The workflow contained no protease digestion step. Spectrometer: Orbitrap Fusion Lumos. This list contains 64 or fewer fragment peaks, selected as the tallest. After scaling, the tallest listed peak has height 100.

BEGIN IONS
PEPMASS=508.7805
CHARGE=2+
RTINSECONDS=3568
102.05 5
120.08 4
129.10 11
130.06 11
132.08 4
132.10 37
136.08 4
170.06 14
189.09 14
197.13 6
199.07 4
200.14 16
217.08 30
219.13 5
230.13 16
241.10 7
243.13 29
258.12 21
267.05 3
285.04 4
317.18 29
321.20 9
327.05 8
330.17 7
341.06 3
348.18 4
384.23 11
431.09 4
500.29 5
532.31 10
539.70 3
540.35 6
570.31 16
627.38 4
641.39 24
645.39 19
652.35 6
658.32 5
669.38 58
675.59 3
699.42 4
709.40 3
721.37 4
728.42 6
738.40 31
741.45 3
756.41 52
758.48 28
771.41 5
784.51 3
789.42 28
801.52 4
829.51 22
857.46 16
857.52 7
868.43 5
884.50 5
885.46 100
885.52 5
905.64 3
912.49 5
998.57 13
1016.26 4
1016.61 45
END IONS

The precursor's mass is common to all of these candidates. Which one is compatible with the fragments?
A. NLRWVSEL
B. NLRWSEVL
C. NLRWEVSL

NLRWVSEL, listed as A. b and y ions matched: 8 for A, 5 for B and 6 for C.

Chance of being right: 99%
Peak identities:
m/z 102.05: E immonium
m/z 132.10: y1
m/z 189.09: int(SE-CO)
m/z 199.07: int(SE-H2O)
m/z 200.14: a2
m/z 217.08: int(SE)
m/z 243.13: y2-H2O
m/z 330.17: y3-H2O
m/z 348.18: y3
m/z 384.23: b3
m/z 570.31: b4
m/z 641.39: a5
m/z 652.35: b5-NH3
m/z 669.38: b5
m/z 728.42: a6
m/z 738.40: b6-H2O
m/z 756.41: b6
m/z 771.41: y6-H2O
m/z 789.42: y6
m/z 857.46: a7
m/z 868.43: b7-NH3
m/z 884.50: y7-H2O
m/z 885.46: b7